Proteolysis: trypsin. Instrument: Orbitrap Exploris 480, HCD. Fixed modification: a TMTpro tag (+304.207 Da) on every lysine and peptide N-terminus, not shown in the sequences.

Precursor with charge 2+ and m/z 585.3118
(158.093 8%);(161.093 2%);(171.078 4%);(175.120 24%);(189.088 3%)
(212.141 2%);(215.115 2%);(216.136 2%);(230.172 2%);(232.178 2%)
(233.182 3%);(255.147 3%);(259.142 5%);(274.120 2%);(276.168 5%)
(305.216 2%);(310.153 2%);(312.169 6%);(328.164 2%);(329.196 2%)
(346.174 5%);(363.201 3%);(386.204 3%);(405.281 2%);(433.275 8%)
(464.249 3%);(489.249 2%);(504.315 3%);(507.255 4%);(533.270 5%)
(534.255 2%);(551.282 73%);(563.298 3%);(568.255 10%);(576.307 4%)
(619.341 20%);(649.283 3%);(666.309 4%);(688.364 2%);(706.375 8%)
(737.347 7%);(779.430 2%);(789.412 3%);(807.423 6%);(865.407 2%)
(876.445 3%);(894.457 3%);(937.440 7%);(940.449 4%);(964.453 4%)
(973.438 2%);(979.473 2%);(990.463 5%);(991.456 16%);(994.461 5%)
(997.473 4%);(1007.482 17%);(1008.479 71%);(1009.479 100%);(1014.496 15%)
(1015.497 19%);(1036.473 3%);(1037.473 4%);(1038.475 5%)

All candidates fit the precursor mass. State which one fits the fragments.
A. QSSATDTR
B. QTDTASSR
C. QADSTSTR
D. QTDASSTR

C.

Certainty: very high
Fragment assignments: 551.28 y5, 175.12 y1, 619.34 b3, 433.28 b1, 158.09 y1-NH3, 706.38 b4, 737.35 y7, 807.42 b5, 259.14 y2-NH3, 276.17 y2, 346.17 y3-NH3, 533.27 y5-H2O, 576.31 precursor-H2O^2, 666.31 y6, 894.46 b6, 876.45 b6-H2O, 363.20 y3, 464.25 y4, 504.32 b2, 649.28 y6-NH3, 789.41 b5-H2O, 405.28 a1, 688.36 b4-H2O, 305.22 intact tag, 534.26 y5-NH3, 779.43 a5